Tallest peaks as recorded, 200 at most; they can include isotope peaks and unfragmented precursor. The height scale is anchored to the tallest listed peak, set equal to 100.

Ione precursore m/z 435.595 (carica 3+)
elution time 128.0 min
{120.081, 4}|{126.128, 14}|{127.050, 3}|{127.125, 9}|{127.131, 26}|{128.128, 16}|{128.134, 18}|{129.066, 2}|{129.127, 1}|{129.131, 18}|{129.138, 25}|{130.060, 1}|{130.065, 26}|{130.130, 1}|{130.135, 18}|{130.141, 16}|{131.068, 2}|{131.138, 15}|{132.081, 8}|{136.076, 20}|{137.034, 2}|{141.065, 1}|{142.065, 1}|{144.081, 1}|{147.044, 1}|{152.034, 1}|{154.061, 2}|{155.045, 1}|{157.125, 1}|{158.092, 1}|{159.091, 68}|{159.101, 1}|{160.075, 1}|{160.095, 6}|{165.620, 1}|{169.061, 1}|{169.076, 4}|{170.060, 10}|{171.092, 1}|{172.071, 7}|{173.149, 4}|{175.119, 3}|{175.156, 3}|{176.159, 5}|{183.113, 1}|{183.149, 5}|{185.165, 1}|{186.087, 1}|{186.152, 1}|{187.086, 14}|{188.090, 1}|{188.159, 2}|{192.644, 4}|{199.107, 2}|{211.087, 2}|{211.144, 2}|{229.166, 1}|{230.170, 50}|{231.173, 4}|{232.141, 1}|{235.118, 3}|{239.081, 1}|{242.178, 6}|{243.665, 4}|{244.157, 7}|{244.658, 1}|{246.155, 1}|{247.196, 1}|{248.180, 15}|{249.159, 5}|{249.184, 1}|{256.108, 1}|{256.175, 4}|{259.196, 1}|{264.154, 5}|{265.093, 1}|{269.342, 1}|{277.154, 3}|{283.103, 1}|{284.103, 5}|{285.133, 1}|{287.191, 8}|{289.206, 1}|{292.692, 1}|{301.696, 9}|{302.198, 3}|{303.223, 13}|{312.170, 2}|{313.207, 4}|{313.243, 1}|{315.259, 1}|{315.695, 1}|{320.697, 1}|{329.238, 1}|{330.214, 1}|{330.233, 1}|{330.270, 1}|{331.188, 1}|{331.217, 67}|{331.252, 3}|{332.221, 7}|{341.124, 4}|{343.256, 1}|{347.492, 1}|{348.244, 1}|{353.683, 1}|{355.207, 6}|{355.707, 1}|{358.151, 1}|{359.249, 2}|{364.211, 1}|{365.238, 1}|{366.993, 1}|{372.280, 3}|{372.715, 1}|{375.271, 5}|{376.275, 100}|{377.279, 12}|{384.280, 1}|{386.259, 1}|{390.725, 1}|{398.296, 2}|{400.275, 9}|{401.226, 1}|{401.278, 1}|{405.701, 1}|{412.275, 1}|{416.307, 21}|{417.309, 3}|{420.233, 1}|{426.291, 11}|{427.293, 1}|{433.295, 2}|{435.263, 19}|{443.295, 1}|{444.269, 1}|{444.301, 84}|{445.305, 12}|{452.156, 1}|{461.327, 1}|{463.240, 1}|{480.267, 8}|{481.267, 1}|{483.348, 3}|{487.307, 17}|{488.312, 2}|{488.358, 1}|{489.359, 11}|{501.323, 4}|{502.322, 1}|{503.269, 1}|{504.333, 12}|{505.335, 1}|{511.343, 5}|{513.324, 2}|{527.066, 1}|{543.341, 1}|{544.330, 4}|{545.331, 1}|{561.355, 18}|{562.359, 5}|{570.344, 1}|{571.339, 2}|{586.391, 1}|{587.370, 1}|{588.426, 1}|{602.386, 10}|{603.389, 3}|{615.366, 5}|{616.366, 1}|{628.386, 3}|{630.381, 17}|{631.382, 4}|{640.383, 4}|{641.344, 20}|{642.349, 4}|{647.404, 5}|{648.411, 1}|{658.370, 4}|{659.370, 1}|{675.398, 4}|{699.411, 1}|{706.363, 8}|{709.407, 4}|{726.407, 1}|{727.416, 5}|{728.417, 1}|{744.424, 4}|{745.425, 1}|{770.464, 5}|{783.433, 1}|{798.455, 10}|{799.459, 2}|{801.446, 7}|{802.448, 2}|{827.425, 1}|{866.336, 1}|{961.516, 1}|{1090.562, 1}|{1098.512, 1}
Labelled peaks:
376.28  y1 +K[TMT6plex]
504.33  y2 +Q
561.36  y3 +G
675.40  y4 +N
331.22  b1 +[TMT6plex]-T
444.30  b2 +L
630.38  b3 +W
744.42  b4 +N
801.45  b5 +G
359.25  y1-NH3
487.31  y2-NH3
244.16  y2-NH3 2+
543.34  y3-H2O
544.33  y3-NH3
658.37  y4-NH3
426.29  b2-H2O
726.41  b4-H2O
783.43  b5-H2O
303.22  a1
416.31  a2
602.39  a3
158.09  int GQ-CO
172.07  int NG
186.09  int GQ
358.15  int WNG
159.09  imm W
230.17  intact tag
126.13  reporter ion
127.13  reporter ion
127.13  reporter ion
128.13  reporter ion
128.13  reporter ion
129.13  reporter ion
129.13  reporter ion
129.14  reporter ion
130.13  reporter ion
130.14  reporter ion
130.14  reporter ion
131.14  reporter ion
160.10  imm W isotope
231.17  intact tag isotope
244.66  y2-NH3 2+ isotope
332.22  b1 isotope
377.28  y1 isotope
417.31  a2 isotope
427.29  b2-H2O isotope
445.31  b2 isotope
488.31  y2-NH3 isotope
505.34  y2 isotope
545.33  y3-NH3 isotope
562.36  y3 isotope
603.39  a3 isotope
631.38  b3 isotope
659.37  y4-NH3 isotope
745.43  b4 isotope
802.45  b5 isotope
Peptide call: [TMT6plex]-TLWNGQK[TMT6plex]
Certainty: 99%
Molecular formula: C54[13C]8H99N13[15N]2O15; Theoretical neutral mass: 1303.7654 Da; Share of listed intensity explained: 64%; Bonds covered: 6 of 6; Protein: Adenylyl cyclase-associated protein 1 (CAP1, Q01518); Species: Homo sapiens

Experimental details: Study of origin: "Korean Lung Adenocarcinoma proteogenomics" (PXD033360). The sample originates from Homo sapiens. Recorded for this sample: material: lung tissue; clinical group: never-smoker lung adenocarcinoma without EGFR or ALK alteration; extract: tryptic peptides, high-pH reversed-phase fraction, global proteome; fraction: 22. Digestion protease: trypsin. Recorded with HCD fragmentation (instrument: Q Exactive).